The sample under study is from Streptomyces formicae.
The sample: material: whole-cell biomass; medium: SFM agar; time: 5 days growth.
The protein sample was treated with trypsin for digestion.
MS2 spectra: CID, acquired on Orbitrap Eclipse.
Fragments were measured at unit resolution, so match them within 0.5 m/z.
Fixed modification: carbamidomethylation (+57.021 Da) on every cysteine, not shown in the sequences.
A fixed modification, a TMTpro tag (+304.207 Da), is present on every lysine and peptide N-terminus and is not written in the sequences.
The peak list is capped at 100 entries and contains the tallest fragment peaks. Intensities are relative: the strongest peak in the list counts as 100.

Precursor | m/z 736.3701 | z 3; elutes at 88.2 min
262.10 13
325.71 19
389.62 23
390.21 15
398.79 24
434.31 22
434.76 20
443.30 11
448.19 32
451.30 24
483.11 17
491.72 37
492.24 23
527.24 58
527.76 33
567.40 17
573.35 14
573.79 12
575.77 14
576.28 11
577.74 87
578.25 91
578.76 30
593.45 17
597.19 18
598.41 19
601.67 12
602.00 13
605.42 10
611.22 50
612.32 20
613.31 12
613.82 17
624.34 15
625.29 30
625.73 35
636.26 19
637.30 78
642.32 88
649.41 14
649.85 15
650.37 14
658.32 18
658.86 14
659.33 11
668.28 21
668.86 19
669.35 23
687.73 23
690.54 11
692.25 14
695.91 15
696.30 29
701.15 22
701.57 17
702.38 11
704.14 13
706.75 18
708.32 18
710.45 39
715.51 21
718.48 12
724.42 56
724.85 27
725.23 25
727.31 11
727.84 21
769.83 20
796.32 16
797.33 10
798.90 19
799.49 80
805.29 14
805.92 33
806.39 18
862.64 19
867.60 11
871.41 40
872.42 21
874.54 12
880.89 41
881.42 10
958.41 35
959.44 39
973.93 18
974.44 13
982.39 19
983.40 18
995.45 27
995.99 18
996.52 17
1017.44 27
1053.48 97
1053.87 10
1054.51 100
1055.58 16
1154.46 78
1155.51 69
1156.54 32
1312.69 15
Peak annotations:
mz,ion
262.10,y2
448.19,y4
611.22,y5
724.42,y6
871.41,y7
958.41,y8
1154.46,y10
578.25,y10++
668.28,b3
796.32,b4
982.39,b6
1053.48,b7
575.77,b8++
625.73,b9++
668.86,b10++
798.90,b12++
880.89,b13++
612.32,y5 isotope
797.33,b4 isotope
872.42,y7 isotope
1155.51,y10 isotope
Proposed sequence: DFTQADAPVSFIYDASR
Confidence in the match: 0.99
Calculated monoisotopic mass: 2206.0867 Da; Explained intensity: 30%; Bonds covered: 11 of 16; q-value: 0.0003; Source protein: Aconitate hydratase (KY5_6133, A0A291QHG3); Taxon: Streptomyces formicae